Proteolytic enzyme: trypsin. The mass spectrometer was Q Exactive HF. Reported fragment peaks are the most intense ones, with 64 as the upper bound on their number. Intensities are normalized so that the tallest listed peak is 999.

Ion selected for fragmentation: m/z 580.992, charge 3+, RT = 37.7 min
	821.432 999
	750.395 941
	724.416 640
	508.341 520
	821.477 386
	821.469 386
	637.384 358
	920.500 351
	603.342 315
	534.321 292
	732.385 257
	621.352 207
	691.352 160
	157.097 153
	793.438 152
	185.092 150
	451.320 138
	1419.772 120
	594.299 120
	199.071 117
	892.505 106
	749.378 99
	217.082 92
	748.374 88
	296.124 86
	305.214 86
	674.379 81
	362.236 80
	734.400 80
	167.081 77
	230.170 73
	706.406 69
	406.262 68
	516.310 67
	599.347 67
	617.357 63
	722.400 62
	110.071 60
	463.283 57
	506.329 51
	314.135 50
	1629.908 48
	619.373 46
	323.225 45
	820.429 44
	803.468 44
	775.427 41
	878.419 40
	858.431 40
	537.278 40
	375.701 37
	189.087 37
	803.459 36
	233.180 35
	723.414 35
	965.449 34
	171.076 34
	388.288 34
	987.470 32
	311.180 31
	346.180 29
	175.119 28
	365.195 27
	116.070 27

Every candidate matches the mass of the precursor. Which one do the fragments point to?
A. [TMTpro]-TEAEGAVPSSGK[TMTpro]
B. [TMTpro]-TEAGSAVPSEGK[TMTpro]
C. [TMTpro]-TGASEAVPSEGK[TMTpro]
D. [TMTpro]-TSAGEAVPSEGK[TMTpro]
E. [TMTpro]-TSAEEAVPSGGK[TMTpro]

C, namely [TMTpro]-TGASEAVPSEGK[TMTpro]. Matched ions (b and y): 3 for A, 9 for B, 12 for C, 10 for D and 3 for E.

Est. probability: 99%
Peak annotations:
mz,ion
451.320,y1
508.341,y2
637.384,y3
724.416,y4
821.469,y5
406.262,b1
463.283,b2
534.321,b3
621.352,b4
750.395,b5
821.432,b6
920.500,b7
619.373,y3-18
706.406,y4-18
803.459,y5-18
516.310,b3-18
603.342,b4-18
732.385,b5-18
506.329,a3
722.400,a5
793.438,a6
892.505,a7
157.097,internal PS-28
167.081,internal PS-18
185.092,internal PS
189.087,internal SE-28
199.071,internal SE-18
217.082,internal SE
296.124,internal PSE-18
314.135,internal PSE
305.214,whole tag